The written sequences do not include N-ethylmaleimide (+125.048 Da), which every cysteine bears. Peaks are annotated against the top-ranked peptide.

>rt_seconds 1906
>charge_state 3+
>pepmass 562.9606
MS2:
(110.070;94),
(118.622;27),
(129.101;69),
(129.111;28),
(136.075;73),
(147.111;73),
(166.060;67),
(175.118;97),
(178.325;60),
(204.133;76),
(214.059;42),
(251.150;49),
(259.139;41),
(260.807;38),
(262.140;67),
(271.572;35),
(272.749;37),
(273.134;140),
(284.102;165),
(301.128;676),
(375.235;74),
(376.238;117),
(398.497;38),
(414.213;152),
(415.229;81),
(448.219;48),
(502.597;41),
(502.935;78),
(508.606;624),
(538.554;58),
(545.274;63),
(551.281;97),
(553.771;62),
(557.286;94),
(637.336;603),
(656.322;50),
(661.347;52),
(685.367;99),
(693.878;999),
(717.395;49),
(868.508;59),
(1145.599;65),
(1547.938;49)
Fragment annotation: 147.111 is y1+, 204.133 is y2+, 415.229 is y4+, 868.508 is y8+, 1145.599 is y10+, 637.336 is y12++, 693.878 is y13++, 508.606 is y14+++, 301.128 is b2+, 414.213 is b3+, 656.322 is b6+, 685.367 is b12++, 129.101 is y1-H2O+, 273.134 is a2+, 557.286 is p-NH3+++, 251.150 is internal HL, 448.219 is internal ANYV, 110.070 is imm(H), 136.075 is imm(Y)
First choice: YHLGANYVRPTPNGK (99%)
Modified residues: none | Elemental formula: C76H115N23O21 | Matched intensity: 74% | Neutral mass: 1685.860 Da | Residues the ladder does not order: G4-A5, V8-T11

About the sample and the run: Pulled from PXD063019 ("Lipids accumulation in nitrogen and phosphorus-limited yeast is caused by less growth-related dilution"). The study covers Yarrowia lipolytica and Rhodotorula toruloides. Conditions of this sample: strain: IFO0880; material: cells; method: label-free data-dependent acquisition, Orbitrap Fusion Lumos. Cleaved with trypsin. Note that fragmentation was by HCD.